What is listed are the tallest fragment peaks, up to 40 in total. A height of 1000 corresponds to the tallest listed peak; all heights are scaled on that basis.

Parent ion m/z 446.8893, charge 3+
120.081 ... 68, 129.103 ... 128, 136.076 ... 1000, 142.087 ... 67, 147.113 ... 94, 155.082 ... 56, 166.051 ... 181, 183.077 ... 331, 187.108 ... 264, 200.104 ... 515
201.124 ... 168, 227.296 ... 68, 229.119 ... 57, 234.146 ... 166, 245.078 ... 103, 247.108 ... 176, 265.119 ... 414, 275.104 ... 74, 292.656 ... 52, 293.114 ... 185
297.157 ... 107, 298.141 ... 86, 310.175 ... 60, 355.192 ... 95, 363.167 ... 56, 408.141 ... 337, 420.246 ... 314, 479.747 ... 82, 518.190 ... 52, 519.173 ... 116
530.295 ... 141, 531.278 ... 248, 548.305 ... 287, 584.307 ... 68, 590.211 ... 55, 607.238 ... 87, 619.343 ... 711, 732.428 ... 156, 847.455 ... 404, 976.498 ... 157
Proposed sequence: AQYEDIAQK(cm)SK
P(correct): 75%
Assignments: 129.103 = y1-H2O; 136.076 = imm Y; 147.113 = y1; 183.077 = b2-NH3; 200.104 = b2; 201.124 = int DI-CO; 229.119 = int DI; 234.146 = y2; 245.078 = int ED; 265.119 = int YE-CO; 275.104 = int YE-H2O; 293.114 = int YE; 310.175 = y5²⁺; 363.167 = b3; 408.141 = int YED; 420.246 = y3; 479.747 = y8-H2O²⁺; 530.295 = y4-H2O; 531.278 = y4-NH3; 548.305 = y4; 590.211 = b5-NH3; 607.238 = b5; 619.343 = y5; 732.428 = y6; 847.455 = y7; 976.498 = y8

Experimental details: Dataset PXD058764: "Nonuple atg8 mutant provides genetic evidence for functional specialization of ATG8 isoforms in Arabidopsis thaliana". The specimen is from Arabidopsis thaliana. Recorded for this sample: strain: Col-0; material: seedlings, 7-day-old; extract: streptavidin pull-down of biotinylated proteins, on-bead trypsin digest. Enzyme used for proteolysis: trypsin. Fragment spectra were generated by HCD and measured on Orbitrap Exploris 480.